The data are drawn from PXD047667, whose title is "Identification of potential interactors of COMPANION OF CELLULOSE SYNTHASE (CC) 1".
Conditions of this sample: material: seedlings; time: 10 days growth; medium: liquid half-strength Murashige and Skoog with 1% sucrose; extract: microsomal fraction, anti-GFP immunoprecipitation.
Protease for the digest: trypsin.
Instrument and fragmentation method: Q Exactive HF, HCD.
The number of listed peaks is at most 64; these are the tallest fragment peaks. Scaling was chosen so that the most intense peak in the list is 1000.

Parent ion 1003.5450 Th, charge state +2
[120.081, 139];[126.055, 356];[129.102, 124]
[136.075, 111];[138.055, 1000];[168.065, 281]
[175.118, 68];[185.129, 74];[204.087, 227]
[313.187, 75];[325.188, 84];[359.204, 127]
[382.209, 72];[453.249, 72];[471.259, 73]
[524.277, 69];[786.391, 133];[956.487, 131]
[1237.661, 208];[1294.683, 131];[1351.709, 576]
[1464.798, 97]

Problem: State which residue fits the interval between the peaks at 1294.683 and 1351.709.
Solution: The gap amounts to 57.026; the matching residue is glycine (G) at residue mass 57.021.

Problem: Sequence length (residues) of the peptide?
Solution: 22 residues long.

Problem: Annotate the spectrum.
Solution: {"175.118": "y1", "359.204": "y3", "786.391": "y7", "956.487": "y9", "1237.661": "y12", "1294.683": "y13", "1351.709": "y14", "1464.798": "y15", "185.129": "b2", "313.187": "b4", "471.259": "b6", "382.209": "b5-H2O", "453.249": "b6-H2O", "524.277": "b7-H2O", "325.188": "LGGP internal"}

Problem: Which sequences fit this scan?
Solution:
  ALGASAALGGPIAGLGPC(cam)LPSR	99%

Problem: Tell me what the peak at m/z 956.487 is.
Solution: m/z 956.487 is assigned as y9, that is, the last 9 residues (GLGPCLPSR), charge 1+.

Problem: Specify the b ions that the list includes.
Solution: b2, b4 and b6.

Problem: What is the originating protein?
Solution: Protein CLMP1 (CLMP1, O48802), residues 186 to 207.

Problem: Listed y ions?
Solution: y1, y3, y7, y9, y12, y13, y14 and y15.